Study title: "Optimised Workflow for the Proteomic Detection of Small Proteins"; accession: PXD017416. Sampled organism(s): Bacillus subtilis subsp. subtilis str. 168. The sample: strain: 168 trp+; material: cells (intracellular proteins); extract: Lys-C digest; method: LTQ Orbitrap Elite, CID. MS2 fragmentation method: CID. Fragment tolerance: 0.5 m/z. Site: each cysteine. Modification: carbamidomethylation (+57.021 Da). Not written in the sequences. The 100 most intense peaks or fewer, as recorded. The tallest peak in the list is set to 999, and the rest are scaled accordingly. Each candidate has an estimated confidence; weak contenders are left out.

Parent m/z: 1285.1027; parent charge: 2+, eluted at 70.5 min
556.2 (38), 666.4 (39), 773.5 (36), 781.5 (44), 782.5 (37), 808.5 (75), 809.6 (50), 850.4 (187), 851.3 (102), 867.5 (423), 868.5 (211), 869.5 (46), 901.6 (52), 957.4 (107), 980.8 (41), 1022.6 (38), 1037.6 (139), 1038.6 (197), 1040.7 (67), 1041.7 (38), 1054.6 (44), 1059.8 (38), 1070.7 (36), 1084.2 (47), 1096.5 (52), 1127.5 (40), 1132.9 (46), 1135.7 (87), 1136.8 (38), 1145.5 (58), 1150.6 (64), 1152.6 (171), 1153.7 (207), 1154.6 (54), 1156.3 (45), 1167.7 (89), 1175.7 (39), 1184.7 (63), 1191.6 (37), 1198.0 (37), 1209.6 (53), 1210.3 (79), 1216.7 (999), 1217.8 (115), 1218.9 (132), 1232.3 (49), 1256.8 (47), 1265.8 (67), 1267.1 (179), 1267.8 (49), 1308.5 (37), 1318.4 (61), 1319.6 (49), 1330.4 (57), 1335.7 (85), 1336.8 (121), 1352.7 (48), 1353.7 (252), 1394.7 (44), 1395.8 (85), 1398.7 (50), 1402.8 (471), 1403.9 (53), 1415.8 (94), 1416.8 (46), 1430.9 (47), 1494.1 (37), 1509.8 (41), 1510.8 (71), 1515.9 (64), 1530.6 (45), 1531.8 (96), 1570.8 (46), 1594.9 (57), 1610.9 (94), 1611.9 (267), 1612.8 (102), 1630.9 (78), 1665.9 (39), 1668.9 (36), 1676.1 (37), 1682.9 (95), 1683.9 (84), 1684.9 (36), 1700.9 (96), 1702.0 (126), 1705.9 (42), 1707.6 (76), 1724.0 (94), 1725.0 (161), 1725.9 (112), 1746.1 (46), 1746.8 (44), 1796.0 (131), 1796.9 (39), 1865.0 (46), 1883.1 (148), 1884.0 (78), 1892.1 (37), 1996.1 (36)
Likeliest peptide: DGQN[+0.9840]VYFNDIWPSMDEINALVK (unlikely) or DGQ[+0.9840]NVYFNDIWPSMDEINALVK (unlikely) or DGQNVYFN[+0.9840]DIWPSMDEINALVK (unlikely)
Localization is not certain.
Measured neutral mass: 2568.191 Da
Ion assignments (top candidate): 808.5 is b7-NH3, 809.6 is b7-NH3 M+1, 901.6 is y8, 1037.6 is b9-NH3, 1054.6 is b9, 1150.6 is b10-NH3, 1167.7 is b10, 1216.7 is y11, 1217.8 is y11 M+1, 1218.9 is y21-H2O++, 1335.7 is b11-H2O, 1336.8 is b11-NH3, 1353.7 is b11, 1402.8 is y12, 1403.9 is y12 M+1, 1515.9 is y13, 1630.9 is y14, 1668.9 is b14, 1892.1 is y16